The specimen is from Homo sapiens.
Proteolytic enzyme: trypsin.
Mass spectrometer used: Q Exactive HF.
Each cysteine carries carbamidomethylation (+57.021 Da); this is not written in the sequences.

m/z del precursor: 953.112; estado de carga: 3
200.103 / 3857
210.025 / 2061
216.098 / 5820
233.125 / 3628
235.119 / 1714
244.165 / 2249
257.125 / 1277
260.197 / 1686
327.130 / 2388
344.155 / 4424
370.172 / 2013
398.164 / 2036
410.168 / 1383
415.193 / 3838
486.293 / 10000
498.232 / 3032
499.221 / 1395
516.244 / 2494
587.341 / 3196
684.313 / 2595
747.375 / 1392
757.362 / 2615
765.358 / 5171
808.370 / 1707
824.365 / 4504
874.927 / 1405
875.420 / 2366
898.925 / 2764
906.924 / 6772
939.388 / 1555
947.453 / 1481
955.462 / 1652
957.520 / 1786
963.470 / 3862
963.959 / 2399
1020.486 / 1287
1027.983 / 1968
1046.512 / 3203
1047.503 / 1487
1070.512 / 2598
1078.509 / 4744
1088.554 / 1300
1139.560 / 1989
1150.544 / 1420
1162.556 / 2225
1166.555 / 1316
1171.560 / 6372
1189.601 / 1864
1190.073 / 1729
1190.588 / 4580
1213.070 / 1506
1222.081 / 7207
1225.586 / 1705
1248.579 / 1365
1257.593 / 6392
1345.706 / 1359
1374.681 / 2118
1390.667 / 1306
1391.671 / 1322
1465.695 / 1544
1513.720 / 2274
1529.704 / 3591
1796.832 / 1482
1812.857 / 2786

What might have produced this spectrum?
SGAQATWTELPWPHEKVDGALCM[Oxidation]EK (0.99)

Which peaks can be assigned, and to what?
200.103 (internal-AQ); 216.098 (b3); 235.119 (internal-PH); 257.125 (internal-GAQ); 327.130 (b4-NH3); 344.155 (b4); 398.164 (b5-NH3); 415.193 (b5); 498.232 (b6-H2O); 499.221 (b6-NH3); 516.244 (b6); 684.313 (b7-H2O); 765.358 (y13++); 824.365 (y7); 874.927 (y15-CH4SO++); 906.924 (y15++); 939.388 (y8); 947.453 (precursor-NH3+++); 963.470 (y16++); 1027.983 (y17++); 1046.512 (y18-CH4SO++); 1078.509 (y18++); 1162.556 (y19-H2O++); 1166.555 (y10); 1171.560 (y19++); 1190.073 (y20-CH4SO++); 1213.070 (y20-H2O++); 1222.081 (y20++); 1225.586 (y21-CH4SO++); 1248.579 (y21-H2O++); 1257.593 (y21++); 1529.704 (y13); 1812.857 (y15)

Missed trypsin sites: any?
1; cleavage was missed after K16.